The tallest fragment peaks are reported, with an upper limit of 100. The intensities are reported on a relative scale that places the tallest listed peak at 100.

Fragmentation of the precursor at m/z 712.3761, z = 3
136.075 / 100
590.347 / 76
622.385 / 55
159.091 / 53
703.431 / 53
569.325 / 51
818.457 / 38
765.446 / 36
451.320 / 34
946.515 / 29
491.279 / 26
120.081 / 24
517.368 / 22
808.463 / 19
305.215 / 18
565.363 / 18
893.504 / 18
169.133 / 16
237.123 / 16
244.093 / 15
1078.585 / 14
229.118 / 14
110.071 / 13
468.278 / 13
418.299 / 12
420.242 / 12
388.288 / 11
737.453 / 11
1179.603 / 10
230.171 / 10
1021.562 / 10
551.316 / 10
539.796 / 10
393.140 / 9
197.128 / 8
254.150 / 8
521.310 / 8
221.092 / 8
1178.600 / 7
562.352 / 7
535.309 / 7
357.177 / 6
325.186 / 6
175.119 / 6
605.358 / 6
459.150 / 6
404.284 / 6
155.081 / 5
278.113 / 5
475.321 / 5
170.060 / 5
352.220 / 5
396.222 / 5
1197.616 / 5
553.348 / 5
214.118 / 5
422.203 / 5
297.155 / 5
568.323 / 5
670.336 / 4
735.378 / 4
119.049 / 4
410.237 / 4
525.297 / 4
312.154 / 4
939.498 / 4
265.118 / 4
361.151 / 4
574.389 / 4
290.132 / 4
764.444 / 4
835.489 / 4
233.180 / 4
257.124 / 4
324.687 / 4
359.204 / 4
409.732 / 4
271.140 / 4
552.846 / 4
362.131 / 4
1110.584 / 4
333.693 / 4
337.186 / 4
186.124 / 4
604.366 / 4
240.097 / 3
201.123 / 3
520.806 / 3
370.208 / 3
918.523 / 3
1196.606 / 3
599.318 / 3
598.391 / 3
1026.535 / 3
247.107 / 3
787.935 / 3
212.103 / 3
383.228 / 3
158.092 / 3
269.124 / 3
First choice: (tmtpro)-DAVLDQYSMWGNK(tmtpro), confident
Share of listed intensity explained: 52%
Cleavages seen: 12 of 12
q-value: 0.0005
Protein match: Ubiquitin carboxyl-terminal hydrolase MINDY-3 (MINDY3, Q9H8M7)
Protein's organism: Homo sapiens
Precursor neutral mass: 2134.106 Da
Stretches of unproven order: none
Peak labels: 136.075 -> immonium Y, 159.091 -> immonium W, 201.123 -> LD-28 internal, 229.118 -> LD internal, 244.093 -> DQ internal, 305.215 -> tag ion, 357.177 -> LDQ internal, 396.222 -> y4-17(2+), 420.242 -> b1, 451.320 -> y1, 491.279 -> b2, 562.352 -> a3, 565.363 -> y2, 590.347 -> b3, 605.358 -> y3-17, 622.385 -> y3, 703.431 -> b4, 808.463 -> y4, 818.457 -> b5, 918.523 -> a6, 939.498 -> y5, 946.515 -> b6, 1026.535 -> y6, 1178.600 -> b8-18, 1196.606 -> b8

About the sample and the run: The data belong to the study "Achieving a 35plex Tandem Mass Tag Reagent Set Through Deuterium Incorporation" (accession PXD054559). The analysed material came from Homo sapiens. The digestion used trypsin. Precursors were fragmented using HCD.